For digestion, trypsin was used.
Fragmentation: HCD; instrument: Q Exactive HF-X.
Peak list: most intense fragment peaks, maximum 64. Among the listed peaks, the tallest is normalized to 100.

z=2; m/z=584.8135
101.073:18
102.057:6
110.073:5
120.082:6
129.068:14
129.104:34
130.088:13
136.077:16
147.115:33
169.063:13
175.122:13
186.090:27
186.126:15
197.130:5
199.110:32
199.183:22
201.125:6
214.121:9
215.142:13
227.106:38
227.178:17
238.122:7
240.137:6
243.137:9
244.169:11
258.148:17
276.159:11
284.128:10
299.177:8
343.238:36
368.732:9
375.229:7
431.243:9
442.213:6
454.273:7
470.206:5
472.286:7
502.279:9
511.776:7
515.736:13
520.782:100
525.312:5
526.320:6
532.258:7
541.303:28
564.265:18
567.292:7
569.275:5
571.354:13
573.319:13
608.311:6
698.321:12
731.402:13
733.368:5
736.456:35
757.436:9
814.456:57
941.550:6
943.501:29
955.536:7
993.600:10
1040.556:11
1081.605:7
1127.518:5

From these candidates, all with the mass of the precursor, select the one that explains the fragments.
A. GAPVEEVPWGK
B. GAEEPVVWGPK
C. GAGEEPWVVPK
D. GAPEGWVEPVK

D
Looking at matched b and y ions, we get 5 for A, 5 for B, 7 for C and 9 for D.

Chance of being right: 99%
Peak assignments: 101.07 -> a2+, 102.06 -> imm E, 129.07 -> b2+, 129.10 -> y1-H2O+, 130.09 -> y1-NH3+, 147.12 -> y1+, 284.13 -> internal PEG, 343.24 -> y3+, 454.27 -> y4-H2O+, 470.21 -> internal PEGW, 472.29 -> y4+, 511.78 -> y9-H2O++, 520.78 -> y9++, 571.35 -> y5+, 698.32 -> internal PEGWVE, 757.44 -> y6+, 814.46 -> y7+, 943.50 -> y8+, 1040.56 -> y9+